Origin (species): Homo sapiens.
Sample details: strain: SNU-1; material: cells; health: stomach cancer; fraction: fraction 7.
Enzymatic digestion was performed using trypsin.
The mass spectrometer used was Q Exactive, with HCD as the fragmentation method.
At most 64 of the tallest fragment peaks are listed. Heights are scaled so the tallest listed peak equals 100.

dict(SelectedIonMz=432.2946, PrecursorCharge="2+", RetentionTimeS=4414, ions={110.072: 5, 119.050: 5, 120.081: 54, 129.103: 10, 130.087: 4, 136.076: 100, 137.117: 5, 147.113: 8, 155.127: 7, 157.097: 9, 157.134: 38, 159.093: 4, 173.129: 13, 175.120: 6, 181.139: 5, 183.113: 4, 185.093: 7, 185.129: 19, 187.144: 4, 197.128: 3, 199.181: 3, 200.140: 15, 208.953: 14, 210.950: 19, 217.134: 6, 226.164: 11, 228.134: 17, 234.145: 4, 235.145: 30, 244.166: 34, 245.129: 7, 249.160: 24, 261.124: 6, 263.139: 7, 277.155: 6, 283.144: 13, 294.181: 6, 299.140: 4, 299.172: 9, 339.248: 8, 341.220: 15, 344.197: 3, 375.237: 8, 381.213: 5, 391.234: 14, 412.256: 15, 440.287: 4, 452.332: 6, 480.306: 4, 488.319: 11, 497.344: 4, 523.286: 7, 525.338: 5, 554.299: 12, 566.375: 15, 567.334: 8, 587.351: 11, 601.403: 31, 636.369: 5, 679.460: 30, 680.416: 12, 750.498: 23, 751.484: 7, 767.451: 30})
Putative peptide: LAINLLAK[Label:13C(6)15N(2)], 0.99
Elemental formula: C34[13C]6H74N8[15N]2O10 | Theoretical neutral mass: 862.5731 Da | Precursor mass error: +1.7 ppm | Explained intensity: 25% | Bonds covered: 7 of 7 | Precursor neutral mass: 862.575 Da | Stretches of unproven order: none
Labelled peaks: 137.117 is y1-18, 155.127 is y1, 157.134 is a2, 185.129 is b2, 226.164 is y2, 299.172 is internal AIN, 339.248 is y3, 341.220 is internal INL, 412.256 is b4, 452.332 is y4, 497.344 is a5, 525.338 is b5, 566.375 is y5, 679.460 is y6, 750.498 is y7